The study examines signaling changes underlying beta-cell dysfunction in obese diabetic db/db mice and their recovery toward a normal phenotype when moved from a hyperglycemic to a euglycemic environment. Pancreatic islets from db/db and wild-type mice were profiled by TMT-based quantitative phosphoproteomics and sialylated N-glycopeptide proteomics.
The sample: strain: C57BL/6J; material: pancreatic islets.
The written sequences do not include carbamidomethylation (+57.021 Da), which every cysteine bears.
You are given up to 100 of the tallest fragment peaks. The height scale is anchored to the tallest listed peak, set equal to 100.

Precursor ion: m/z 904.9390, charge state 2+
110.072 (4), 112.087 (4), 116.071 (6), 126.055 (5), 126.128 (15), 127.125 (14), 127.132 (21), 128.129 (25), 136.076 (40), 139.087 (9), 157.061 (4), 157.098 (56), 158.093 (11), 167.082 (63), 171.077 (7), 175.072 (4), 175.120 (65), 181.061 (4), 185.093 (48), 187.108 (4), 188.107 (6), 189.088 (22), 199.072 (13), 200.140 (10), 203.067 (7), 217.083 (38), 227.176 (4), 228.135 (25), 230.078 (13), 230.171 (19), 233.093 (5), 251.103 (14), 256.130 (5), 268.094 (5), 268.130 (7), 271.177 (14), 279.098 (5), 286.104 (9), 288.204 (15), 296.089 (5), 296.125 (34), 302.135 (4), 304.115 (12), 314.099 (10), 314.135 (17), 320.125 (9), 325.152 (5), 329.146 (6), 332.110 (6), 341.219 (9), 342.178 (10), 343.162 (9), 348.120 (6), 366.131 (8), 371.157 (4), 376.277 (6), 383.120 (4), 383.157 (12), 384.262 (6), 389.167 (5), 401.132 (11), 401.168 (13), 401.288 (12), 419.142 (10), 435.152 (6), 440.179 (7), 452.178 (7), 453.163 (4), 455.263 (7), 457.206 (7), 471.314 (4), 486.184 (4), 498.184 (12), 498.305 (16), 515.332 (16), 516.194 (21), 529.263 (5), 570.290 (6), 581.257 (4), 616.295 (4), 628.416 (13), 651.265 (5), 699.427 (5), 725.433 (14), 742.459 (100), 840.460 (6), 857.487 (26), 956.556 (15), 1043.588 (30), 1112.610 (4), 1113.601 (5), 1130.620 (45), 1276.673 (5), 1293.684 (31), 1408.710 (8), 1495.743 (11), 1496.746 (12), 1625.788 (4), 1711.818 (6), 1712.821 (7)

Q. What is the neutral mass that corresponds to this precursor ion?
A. The neutral mass is 1807.863 Da, from (m/z − 1.00728) × 2.

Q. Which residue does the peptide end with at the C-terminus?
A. The residue is arginine (R).

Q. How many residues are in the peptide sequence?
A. It has 16 residues.

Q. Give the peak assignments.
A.
175.12	y1 +R
288.20	y2 +L
401.29	y3 +L
515.33	y4 +N
628.42	y5 +L
742.46	y6 +N
857.49	y7 +D
956.56	y8 +V
1043.59	y9 +S
1130.62	y10 +S
1293.68	y11 +Y
1408.71	y12 +N(deam)
1495.74	y13 +S
1711.82	y15 +SE
185.09	b2 +PS
314.14	b3 +E
401.17	b4 +S
516.19	b5 +N(deam)
158.09	y1-NH3
271.18	y2-NH3
384.26	y3-NH3
498.31	y4-NH3
725.43	y6-NH3
840.46	y7-NH3
1112.61	y10-H2O
1113.60	y10-NH3
167.08	b2-H2O
296.13	b3-H2O
383.16	b4-H2O
498.18	b5-H2O
157.10	a2
157.06	SS-H2O internal
175.07	SS internal
187.11	SV internal
189.09	SE-CO internal
199.07	SE-H2O internal
200.14	NL-CO internal
203.07	SN(deam) internal
217.08	SE internal
227.18	LL internal
228.14	NL internal
230.08	DN internal
233.09	YS-H2O internal
251.10	YS internal
279.10	N(deam)Y internal
286.10	SES-H2O internal
302.14	SVD internal
304.12	SES internal
314.10	ESN(deam)-H2O internal
329.15	VDN internal
332.11	ESN(deam) internal
341.22	LNL internal
342.18	NLN internal
343.16	DNL internal
348.12	SN(deam)Y-H2O internal
366.13	SN(deam)Y internal
389.17	SSVD internal
419.14	SESN(deam) internal
453.16	SN(deam)YS internal
455.26	NLNL internal
457.21	DNLN internal
112.09	immonium R-NH3
136.08	immonium Y
1496.75	y13 isotope
1712.82	y15 isotope

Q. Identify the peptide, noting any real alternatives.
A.
1) PSESN(deam)YSSVDNLNLLR | 0.99

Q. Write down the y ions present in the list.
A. y1, y2, y3, y4, y5, y6, y7, y8, y9, y10, y11, y12, y13 and y15.